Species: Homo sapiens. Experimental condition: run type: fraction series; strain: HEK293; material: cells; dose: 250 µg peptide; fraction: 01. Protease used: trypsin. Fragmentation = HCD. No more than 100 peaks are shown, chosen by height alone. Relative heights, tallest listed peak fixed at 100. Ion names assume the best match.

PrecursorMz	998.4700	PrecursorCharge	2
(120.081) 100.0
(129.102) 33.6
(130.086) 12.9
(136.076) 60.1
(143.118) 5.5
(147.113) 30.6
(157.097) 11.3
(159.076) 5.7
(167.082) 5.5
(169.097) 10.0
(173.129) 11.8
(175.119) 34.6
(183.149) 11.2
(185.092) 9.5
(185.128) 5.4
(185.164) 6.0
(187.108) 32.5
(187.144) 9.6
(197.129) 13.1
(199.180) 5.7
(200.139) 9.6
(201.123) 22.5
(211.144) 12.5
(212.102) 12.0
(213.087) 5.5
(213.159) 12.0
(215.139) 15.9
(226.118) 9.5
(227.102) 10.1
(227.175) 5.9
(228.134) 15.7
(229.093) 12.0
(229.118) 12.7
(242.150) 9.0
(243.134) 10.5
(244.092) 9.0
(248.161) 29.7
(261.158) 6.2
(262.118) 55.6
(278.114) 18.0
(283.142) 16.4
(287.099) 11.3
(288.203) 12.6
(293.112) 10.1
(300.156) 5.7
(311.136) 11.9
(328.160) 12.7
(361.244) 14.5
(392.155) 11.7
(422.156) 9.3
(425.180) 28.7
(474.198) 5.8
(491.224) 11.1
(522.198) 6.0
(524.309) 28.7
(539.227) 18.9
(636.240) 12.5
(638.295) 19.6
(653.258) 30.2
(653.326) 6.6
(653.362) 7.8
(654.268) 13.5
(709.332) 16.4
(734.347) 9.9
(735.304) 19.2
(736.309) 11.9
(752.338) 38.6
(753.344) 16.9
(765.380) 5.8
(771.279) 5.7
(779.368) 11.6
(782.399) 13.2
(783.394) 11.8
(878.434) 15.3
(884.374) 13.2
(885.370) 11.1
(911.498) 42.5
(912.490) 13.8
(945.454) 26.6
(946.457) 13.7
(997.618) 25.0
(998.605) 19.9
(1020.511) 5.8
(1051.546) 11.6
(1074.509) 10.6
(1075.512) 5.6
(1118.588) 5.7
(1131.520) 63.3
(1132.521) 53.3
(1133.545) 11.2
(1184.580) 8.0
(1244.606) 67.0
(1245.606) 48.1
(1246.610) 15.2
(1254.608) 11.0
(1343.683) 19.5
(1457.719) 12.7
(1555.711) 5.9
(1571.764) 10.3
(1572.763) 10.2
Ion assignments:
mz,ion
120.08,imm F
129.10,y1-18
130.09,y1-17
136.08,imm Y
147.11,y1
185.16,int VL-28
187.14,int IT-28
197.13,int IT-18
213.16,int VL
215.14,int IT
229.09,int NN
248.16,y2
262.12,b2
278.11,int YN
293.11,int EY
300.16,int LGE
328.16,int NNV
361.24,y3
392.16,int YNN
422.16,int EYE
425.18,b3
491.22,int YNNV
522.20,b4-17
524.31,y4
539.23,b4
636.24,b5-17
653.36,y5
735.30,b6-17
736.31,b6-17 isotope
752.34,b6
753.34,b6 isotope
765.38,y6-17
782.40,y6
945.45,y7
946.46,y7 isotope
1074.51,y8
1075.51,y8 isotope
1131.52,y9
1132.52,y9 isotope
1244.61,y10
1245.61,y10 isotope
1246.61,y10 2nd isotope
1343.68,y11
1457.72,y12
1571.76,y13
1572.76,y13 isotope
Peptide candidates: {"(+43.01)-AFYNNVLGEYEEYITK": 0.99}
Elemental formula: C92H130N20O30 | Calculated monoisotopic mass: 1994.9262 Da | Mass error: -0.4 ppm | Share of listed intensity explained: 61% | Backbone bonds with an ion: 14 of 15 | Source protein: Ornithine aminotransferase, mitochondrial (OAT, P04181) | Position in protein: 114-129 | Observed mass: 1994.925 Da